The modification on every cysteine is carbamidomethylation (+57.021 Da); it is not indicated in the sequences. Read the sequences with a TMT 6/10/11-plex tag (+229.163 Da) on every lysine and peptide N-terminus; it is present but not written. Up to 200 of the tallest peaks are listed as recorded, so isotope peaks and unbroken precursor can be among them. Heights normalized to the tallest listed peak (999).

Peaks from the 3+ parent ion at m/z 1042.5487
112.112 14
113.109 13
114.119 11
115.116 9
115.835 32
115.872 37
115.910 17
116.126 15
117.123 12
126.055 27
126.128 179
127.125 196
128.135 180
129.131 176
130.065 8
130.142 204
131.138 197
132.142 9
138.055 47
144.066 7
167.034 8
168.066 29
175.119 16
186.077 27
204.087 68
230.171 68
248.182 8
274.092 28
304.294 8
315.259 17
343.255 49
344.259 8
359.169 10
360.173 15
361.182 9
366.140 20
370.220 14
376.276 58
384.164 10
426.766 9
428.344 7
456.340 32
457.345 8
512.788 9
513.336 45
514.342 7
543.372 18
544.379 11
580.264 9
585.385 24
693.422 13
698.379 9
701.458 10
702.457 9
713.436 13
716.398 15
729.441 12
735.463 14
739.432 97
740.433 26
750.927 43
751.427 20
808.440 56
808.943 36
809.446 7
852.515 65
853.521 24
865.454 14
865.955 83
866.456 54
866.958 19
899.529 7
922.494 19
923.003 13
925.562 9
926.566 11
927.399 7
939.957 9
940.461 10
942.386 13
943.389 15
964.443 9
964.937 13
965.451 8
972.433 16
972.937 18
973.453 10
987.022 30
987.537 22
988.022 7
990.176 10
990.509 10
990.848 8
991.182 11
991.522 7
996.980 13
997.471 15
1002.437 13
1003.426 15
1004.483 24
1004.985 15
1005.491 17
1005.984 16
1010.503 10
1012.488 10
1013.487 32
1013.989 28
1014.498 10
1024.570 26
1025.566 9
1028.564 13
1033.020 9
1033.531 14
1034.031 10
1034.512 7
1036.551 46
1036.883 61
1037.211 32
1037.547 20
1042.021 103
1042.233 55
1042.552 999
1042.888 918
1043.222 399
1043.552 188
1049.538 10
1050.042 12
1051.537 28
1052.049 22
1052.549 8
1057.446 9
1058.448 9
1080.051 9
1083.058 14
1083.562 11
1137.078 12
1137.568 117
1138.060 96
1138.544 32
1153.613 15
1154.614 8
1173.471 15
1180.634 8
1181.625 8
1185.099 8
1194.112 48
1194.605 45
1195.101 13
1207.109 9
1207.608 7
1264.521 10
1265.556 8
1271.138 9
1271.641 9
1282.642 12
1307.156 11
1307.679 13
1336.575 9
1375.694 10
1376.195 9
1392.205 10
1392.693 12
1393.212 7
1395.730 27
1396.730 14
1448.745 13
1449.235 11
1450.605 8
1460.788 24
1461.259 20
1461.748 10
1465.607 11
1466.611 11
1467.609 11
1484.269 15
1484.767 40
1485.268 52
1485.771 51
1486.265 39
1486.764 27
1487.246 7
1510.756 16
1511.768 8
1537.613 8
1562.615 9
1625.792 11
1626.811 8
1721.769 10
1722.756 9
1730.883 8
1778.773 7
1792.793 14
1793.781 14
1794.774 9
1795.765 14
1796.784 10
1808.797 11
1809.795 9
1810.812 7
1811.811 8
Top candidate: LLEQWEKDDDIEEGDLPEHK
P(correct): 99%
PTMs: only the fixed ones | Elemental formula: C130[13C]12H220N29[15N]3O46 | Mass error: +2.2 ppm | Protein match: LRP chaperone MESD (Mesd, Q5U2R7) | Protein's organism: Rattus norvegicus | Measured neutral mass: 3124.624 Da | Stretches of unproven order: P17-E18
Interpreted peaks: precursor+++ at 1042.55; precursor+++ isotope at 1042.89; precursor+++ 2nd isotope at 1043.22; tag reporter at 130.14; tag reporter at 131.14; tag reporter at 127.13; precursor+++ 3rd isotope at 1043.55; tag reporter at 128.14; tag reporter at 126.13; tag reporter at 129.13; b15++ at 1137.57; y4 at 739.43; b15++ isotope at 1138.06; b10++ at 865.96; intact tag at 230.17; y5 at 852.52; precursor-H2O+++ isotope at 1036.88; y1 at 376.28; b9++ at 808.44; b10++ isotope at 866.46; b1 at 343.26; b16++ at 1194.11; precursor-H2O+++ at 1036.55; y2 at 513.34; b16++ isotope at 1194.61; b8++ at 750.93; b9++ isotope at 808.94; precursor-H2O+++ 2nd isotope at 1037.21; b2 at 456.34; b12++ at 987.02; b13++ at 1051.54; y10 at 1395.73; y7 at 1024.57; y4 isotope at 740.43; y5 isotope at 853.52; b3 at 585.39; precursor-H2O+++ 3rd isotope at 1037.55; b8++ isotope at 751.43; b11++ at 922.49; b10++ 2nd isotope at 866.96; a1 at 315.26; y11 at 1510.76; y8 at 1153.61; y10 isotope at 1396.73; y4++ at 370.22; b11++ isotope at 923.00; b16++ 2nd isotope at 1195.10; b4 at 713.44; b6 at 1028.56; b7++ at 693.42; y14++ isotope at 1050.04; y9 at 1282.64; y12 at 1625.79; b18++ at 1307.16; y19++ at 1392.21; y14++ at 1049.54; b19++ at 1375.69; b14++ at 1080.05; y10++ at 698.38; y7 isotope at 1025.57; y5++ at 426.77; tag reporter isotope at 132.14; y7++ at 512.79; b19++ isotope at 1376.20; y16++ at 1207.11; y17++ at 1271.14; y17++ isotope at 1271.64; y11 isotope at 1511.77; b1 isotope at 344.26; y8 isotope at 1154.61; b2 isotope at 457.35; b16-H2O++ at 1185.10; b10 at 1730.88; y2 isotope at 514.34; b9++ 2nd isotope at 809.45; b5 at 899.53; y16++ isotope at 1207.61; a2 at 428.34

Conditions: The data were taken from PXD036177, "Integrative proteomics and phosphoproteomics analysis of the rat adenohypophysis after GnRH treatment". organism=Rattus norvegicus. The sample: material: adenohypophysis; multiplexed conditions: negative control and GnRH (gonadorelin) treated. Digestion protease: trypsin. Recorded with HCD fragmentation (instrument: Q Exactive HF).